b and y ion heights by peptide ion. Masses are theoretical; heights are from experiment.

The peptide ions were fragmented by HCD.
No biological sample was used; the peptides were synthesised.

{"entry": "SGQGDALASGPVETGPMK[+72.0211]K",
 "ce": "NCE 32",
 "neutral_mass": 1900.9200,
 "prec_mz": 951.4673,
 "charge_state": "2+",
 "ions": [[145.061,11,"b2"],[147.113,24,"y1"],[273.119,30,"b3"],[330.141,3,"b4"],[347.229,46,"y2"],[445.168,29,"b5"],[516.205,28,"b6"],[529.781,3,"y9²⁺"],[575.322,14,"y4"],[629.289,28,"b7"],[632.344,47,"y5"],[637.326,31,"y12²⁺"],[700.326,9,"b8"],[729.387,3,"y14²⁺"],[733.391,79,"y6"],[844.380,5,"b10"],[862.434,48,"y7"],[941.432,6,"b11"],[961.502,2,"y8"],[1058.555,58,"y9"],[1115.577,74,"y10"],[1202.609,100,"y11"],[1273.646,94,"y12"],[1386.730,42,"y13"],[1457.767,4,"y14"],[1629.815,14,"y16"]]}

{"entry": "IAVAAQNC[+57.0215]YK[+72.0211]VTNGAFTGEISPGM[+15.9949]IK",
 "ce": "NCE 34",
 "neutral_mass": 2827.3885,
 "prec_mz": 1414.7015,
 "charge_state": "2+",
 "ions": [[185.128,22,"b2"],[284.197,14,"b3"],[355.234,15,"b4"],[426.271,11,"b5"],[561.307,100,"y5"],[648.339,67,"y6"],[761.423,14,"y7"],[947.487,16,"y9"],[1048.534,12,"y10"],[1323.661,11,"y13"],[1437.704,18,"y14"],[1538.752,21,"y15"],[1637.820,12,"y16"]]}

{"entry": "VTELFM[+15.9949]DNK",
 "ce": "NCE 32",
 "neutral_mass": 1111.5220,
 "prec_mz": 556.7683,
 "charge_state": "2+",
 "ions": [[147.113,100,"y1"],[201.123,100,"b2"],[261.156,31,"y2"],[330.166,96,"b3"],[376.183,23,"y3"],[392.189,4,"y6²⁺"],[443.250,61,"b4"],[507.234,12,"y8²⁺"],[523.218,28,"y4"],[670.286,45,"y5"],[783.371,53,"y6"],[912.413,49,"y7"],[1013.461,15,"y8"]]}

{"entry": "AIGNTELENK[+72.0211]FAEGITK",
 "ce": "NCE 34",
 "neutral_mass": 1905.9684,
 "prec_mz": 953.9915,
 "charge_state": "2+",
 "ions": [[147.113,35,"y1"],[185.128,48,"b2"],[242.150,19,"b3"],[248.160,86,"y2"],[356.193,15,"b4"],[361.245,13,"y3"],[418.266,100,"y4"],[457.241,16,"b5"],[547.309,61,"y5"],[586.283,12,"b6"],[618.346,78,"y6"],[765.414,81,"y7"],[776.399,6,"y13²⁺"],[833.420,6,"y14²⁺"],[965.530,35,"y8"],[1079.573,70,"y9"],[1142.569,7,"b10"],[1208.616,81,"y10"],[1321.700,72,"y11"],[1450.742,31,"y12"],[1551.790,17,"y13"]]}

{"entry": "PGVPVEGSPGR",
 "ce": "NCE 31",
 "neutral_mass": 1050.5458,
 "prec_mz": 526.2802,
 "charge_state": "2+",
 "ions": [[155.081,70,"b2"],[175.119,5,"y1"],[232.140,1,"y2"],[237.127,2,"y5²⁺"],[254.150,41,"b3"],[329.193,5,"y3"],[351.203,5,"b4"],[399.709,38,"y8²⁺"],[416.225,2,"y4"],[449.243,2,"y9²⁺"],[450.271,1,"b5"],[473.247,13,"y5"],[579.314,1,"b6"],[602.289,27,"y6"],[636.335,1,"b7"],[701.358,10,"y7"],[723.367,1,"b8"],[798.410,100,"y8"],[877.441,1,"b10"],[897.479,1,"y9"],[954.500,7,"y10"]]}

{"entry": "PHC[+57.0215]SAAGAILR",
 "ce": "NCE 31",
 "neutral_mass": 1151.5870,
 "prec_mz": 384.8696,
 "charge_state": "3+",
 "ions": [[118.063,1,"b2²⁺"],[175.119,100,"y1"],[201.147,13,"y3²⁺"],[236.666,3,"y4²⁺"],[241.594,7,"b4²⁺"],[277.113,10,"b5²⁺"],[288.203,37,"y2"],[300.695,1,"y6²⁺"],[312.632,2,"b6²⁺"],[341.142,1,"b7²⁺"],[376.661,3,"b8²⁺"],[395.150,6,"b3"],[401.287,57,"y3"],[433.203,1,"b9²⁺"],[472.324,21,"y4"],[482.182,20,"b4"],[529.346,85,"y5"],[553.219,29,"b5"],[600.383,32,"y6"],[624.256,11,"b6"],[671.420,3,"y7"],[681.277,11,"b7"],[752.314,7,"b8"],[758.452,1,"y8"]]}

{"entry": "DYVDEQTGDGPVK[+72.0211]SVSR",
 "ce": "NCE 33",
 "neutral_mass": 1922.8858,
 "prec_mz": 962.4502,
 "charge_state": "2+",
 "ions": [[175.119,22,"y1"],[262.151,27,"y2"],[279.098,83,"b2"],[361.219,16,"y3"],[378.166,14,"b3"],[448.251,57,"y4"],[493.193,10,"b4"],[648.367,36,"y5"],[844.489,18,"y7"],[901.510,100,"y8"],[1016.537,20,"y9"],[1073.559,51,"y10"],[1174.606,77,"y11"],[1302.665,20,"y12"],[1431.707,16,"y13"],[1546.734,24,"y14"]]}